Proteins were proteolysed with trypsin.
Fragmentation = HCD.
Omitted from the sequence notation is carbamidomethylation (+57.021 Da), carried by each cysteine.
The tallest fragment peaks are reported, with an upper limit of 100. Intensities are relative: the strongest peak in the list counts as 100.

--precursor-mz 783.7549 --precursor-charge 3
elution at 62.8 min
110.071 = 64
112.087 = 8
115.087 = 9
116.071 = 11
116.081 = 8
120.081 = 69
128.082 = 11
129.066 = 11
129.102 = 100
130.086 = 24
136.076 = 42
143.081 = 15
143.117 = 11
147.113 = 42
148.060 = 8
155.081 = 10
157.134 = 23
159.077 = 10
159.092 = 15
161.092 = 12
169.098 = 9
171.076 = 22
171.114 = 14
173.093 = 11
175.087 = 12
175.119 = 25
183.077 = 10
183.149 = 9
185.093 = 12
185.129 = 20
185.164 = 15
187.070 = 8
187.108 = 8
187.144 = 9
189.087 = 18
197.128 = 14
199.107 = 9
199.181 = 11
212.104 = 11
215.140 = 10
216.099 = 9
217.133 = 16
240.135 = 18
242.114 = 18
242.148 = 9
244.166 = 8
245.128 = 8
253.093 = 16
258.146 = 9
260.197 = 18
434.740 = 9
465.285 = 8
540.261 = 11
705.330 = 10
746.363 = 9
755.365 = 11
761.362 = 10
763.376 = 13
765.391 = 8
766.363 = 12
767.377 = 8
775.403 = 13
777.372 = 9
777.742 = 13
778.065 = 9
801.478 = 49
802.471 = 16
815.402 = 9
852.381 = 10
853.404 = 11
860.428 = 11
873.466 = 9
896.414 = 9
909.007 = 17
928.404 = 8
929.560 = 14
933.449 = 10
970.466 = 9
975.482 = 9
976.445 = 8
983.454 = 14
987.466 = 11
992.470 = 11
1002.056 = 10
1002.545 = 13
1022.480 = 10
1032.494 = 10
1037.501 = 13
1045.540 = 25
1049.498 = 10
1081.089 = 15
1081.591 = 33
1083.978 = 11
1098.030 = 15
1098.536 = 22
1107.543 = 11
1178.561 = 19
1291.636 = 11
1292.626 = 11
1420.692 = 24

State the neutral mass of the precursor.
It comes to 2348.243 Da, via (m/z − 1.00728) × 3.

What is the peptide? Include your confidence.
STASWAERFAALEKPTTLELK (99%)

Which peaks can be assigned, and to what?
{"Imm-R-NH3": 112.087, "Imm-F": 120.081, "y1-H2O": 129.102, "y1-NH3": 130.086, "y1": 147.113, "Imm-W": 159.092, "a2": 161.092, "b2-H2O": 171.076, "b2": 189.087, "b3-H2O": 242.114, "y2": 260.197, "y8^2": 465.285, "p-H2O^3": 777.742, "p-NH3^3": 778.065, "y7": 801.478, "y16^2": 909.007, "y8": 929.560, "y17^2": 1002.056, "b19^2": 1045.540, "y19^2": 1081.089, "y19^2+i": 1081.591, "b10": 1107.543, "b11": 1178.561, "b12": 1291.636, "b13": 1420.692}

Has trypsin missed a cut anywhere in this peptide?
After R8; 1 in total.